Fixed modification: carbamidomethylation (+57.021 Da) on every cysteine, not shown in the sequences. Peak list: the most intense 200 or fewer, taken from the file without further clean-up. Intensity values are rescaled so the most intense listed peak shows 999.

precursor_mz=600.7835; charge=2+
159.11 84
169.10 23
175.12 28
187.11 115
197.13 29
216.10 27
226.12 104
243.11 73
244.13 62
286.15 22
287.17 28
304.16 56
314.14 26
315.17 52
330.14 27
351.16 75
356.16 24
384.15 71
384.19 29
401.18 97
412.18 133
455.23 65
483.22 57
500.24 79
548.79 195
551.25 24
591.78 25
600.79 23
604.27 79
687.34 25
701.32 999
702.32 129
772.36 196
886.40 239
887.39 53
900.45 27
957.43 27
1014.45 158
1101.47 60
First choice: VSGANAPGNEER 0.99
Formula: C47H77N17O20; Calculated mass: 1199.5531 Da; Mass error: -0.5 ppm; Explained intensity: 82%; Measured neutral mass: 1199.552 Da; Stretches of unproven order: G8-E10
Assigned peaks: 159.11 a2, 169.10 b2-18, 175.12 y1, 187.11 b2, 216.10 internal-SGA, 226.12 b3-18, 243.11 internal-GAN, 244.13 b3, 286.15 y2-18, 287.17 a4, 304.16 y2, 314.14 internal-GANA, 315.17 b4, 330.14 internal-SGAN, 351.16 y6^2, 412.18 b5-17, 483.22 b6-17, 500.24 b6, 551.25 y11^2, 591.78 prec-18^2, 604.27 y5, 701.32 y6, 702.32 y6 M+1, 772.36 y7, 886.40 y8, 957.43 y9, 1014.45 y10, 1101.47 y11

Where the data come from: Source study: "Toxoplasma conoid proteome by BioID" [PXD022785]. In terms of species, the sample is from Toxoplasma gondii RH. Conditions of this sample: strain: RH Δku80 TATi; material: tachyzoites; treatment: biotin; dose: 150 µM; time: 24 h; medium: ED1 medium in human foreskin fibroblasts; extract: streptavidin pulldown. The protease here was trypsin. MS instrument: Q Exactive.